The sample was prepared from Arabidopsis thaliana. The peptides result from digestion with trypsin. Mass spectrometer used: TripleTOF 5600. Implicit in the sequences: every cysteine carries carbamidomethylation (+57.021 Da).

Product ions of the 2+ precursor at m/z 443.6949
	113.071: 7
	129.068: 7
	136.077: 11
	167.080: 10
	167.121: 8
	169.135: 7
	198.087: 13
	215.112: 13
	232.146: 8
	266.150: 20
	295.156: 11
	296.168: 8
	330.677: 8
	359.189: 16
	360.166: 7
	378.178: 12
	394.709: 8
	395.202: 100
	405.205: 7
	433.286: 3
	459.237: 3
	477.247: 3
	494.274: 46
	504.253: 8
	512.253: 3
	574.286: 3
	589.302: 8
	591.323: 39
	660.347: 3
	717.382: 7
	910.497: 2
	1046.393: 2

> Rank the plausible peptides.
  AGS(ph)PVYGR [99%]

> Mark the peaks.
{"129.068": "b2", "136.077": "Imm-Y", "198.087": "b3-H3PO4", "215.112": "y2-NH3", "296.168": "y5^2", "330.677": "y6-H3PO4^2", "359.189": "y7-H3PO4^2", "378.178": "y3-NH3", "394.709": "precursor-H3PO4^2", "395.202": "y3", "477.247": "y4-NH3", "494.274": "y4", "591.323": "y5", "660.347": "y6-H3PO4", "717.382": "y7-H3PO4"}

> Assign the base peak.
At m/z 395.202 the ion is y3, which denotes the last 3 residues (YGR), charge 1+.

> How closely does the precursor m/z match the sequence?
Calculated m/z: 443.6946; error: +0.7 ppm.

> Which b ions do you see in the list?
b2.

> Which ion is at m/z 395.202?
The peak at m/z 395.202 belongs to y3, i.e. the last 3 residues (YGR), charge 1+.